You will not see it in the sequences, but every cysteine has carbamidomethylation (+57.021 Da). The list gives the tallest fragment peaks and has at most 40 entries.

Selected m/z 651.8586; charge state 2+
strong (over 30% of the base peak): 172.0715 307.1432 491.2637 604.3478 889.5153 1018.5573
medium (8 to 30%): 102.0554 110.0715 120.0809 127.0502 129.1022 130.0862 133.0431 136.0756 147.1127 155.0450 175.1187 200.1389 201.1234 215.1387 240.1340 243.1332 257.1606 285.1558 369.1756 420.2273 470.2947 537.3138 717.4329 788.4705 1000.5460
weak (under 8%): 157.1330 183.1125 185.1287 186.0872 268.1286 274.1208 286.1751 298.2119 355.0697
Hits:
  GNLETALLALCK: 0.99
PTMs: only the fixed ones
Elemental formula: C56H99N15O18S
Calculated mass: 1301.7013 Da
Bonds covered: 10 of 11
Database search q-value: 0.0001
Precursor neutral mass: 1301.703 Da
Fragment matches:
102.0554: Imm-E
129.1022: y1-H2O
130.0862: y1-NH3
133.0431: Imm-C(cam)
147.1127: y1
155.0450: b2-NH3
157.1330: AL-CO internal
172.0715: b2
185.1287: AL internal
215.1387: LE-CO internal
243.1332: LE internal
257.1606: a3
268.1286: b3-NH3
274.1208: LC internal
285.1558: b3
286.1751: TAL internal
298.2119: ALL internal
307.1432: y2
420.2273: y3
491.2637: y4
604.3478: y5
717.4329: y6
788.4705: y7
889.5153: y8
1000.5460: y9-H2O
1018.5573: y9

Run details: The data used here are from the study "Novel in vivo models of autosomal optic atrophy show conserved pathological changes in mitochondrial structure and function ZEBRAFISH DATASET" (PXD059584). Organism of origin: Danio rerio. The sample: material: larval heads. Digestion protease: trypsin. Recorded on Q Exactive. Where isotope peaks gave a fragment's charge, it was converted to its singly charged m/z.